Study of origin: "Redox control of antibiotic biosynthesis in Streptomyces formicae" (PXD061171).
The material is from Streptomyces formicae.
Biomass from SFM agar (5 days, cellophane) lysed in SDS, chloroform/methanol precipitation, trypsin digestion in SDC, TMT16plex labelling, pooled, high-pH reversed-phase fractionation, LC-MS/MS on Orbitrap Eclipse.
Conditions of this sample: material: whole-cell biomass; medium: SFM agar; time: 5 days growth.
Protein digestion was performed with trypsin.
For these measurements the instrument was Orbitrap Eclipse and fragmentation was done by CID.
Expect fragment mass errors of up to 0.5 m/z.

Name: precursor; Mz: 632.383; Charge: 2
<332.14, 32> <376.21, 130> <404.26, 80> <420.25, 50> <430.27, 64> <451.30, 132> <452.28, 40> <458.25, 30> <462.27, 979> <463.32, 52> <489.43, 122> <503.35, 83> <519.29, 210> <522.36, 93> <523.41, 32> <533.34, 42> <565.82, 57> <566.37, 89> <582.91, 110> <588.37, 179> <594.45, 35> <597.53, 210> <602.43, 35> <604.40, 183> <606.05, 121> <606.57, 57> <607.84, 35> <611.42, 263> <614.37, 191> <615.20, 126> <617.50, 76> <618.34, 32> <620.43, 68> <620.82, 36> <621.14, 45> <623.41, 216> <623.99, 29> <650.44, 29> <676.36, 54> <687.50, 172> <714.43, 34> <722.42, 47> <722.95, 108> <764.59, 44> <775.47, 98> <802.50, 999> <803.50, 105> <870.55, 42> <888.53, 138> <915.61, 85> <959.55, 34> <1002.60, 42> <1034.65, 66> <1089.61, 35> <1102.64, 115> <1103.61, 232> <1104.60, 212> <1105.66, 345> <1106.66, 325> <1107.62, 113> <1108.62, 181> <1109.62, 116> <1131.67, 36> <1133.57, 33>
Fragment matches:
mz,ion
462.27,y4
676.36,y6
775.47,y7
888.53,y8
376.21,b1
489.43,b2
588.37,b3
687.50,b4
802.50,b5
915.61,b6
1002.60,b7
1089.61,b8
332.14,y3-NH3
870.55,y8-H2O
623.41,precursor-H2O²⁺
463.32,y4 13C
803.50,b5 13C
What it could be: {"[TMTpro]-ALVVDLSSR": "99%"}
Calculated monoisotopic mass: 1262.7519 Da; Intensity explained: 42%; Protein match: Tat pathway signal sequence domain protein (KY5_6312, A0A291QHP4); Residues: 235-243; Measured neutral mass: 1262.751 Da; Order not fixed by the main ion series: none